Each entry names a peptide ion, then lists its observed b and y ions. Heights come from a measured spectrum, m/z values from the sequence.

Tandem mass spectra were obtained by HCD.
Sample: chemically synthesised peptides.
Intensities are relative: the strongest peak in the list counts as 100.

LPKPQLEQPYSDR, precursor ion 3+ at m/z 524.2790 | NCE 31
175.1190 22 y1
211.1441 6 b2
319.1506 26 y5++
339.2391 4 b3
377.1779 12 y3
403.7422 6 b7++
467.7715 4 b8++
540.2413 22 y4
564.3504 10 b5
616.7990 17 y10++
637.2940 100 y5
680.8464 9 y11++
729.3728 15 y12++
765.3526 11 y6
806.4771 8 b7
894.3952 5 y7
934.5356 8 b8
1007.4792 6 y8
1232.5906 12 y10

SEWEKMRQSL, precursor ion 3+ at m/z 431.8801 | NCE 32
132.1019 47 y1
217.0819 40 b2
219.1339 13 y2
381.7182 21 y6++
446.2395 15 y7++
474.2238 6 b7++
503.2936 29 y4
538.2531 13 b8++
539.2791 35 y8++
634.3341 87 y5
762.4291 100 y6
891.4717 71 y7

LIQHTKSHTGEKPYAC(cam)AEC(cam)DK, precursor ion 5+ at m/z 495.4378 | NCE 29
147.1128 41 y1
227.1754 47 b2
262.1397 28 y2
391.6440 28 y6++
422.1704 72 y3
473.2669 26 b8++
551.2130 58 y4
564.6337 43 b15+++
616.8228 16 b11++
617.9772 30 b16+++
621.2681 24 y10++
622.2501 98 y5
641.6562 28 b17+++
661.2963 65 y17+++
706.9825 100 y18+++
714.3001 35 y12++
764.8240 42 y13++
782.2808 33 y6

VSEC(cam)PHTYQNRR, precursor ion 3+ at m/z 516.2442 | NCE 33
175.1190 6 y1
187.1077 6 b2
316.1503 1 b3
368.6961 1 y5++
419.2199 2 y6++
487.7494 4 y7++
536.2758 44 y8++
616.2911 33 y9++
680.8124 37 y10++
724.3284 100 y11++
736.3849 1 y5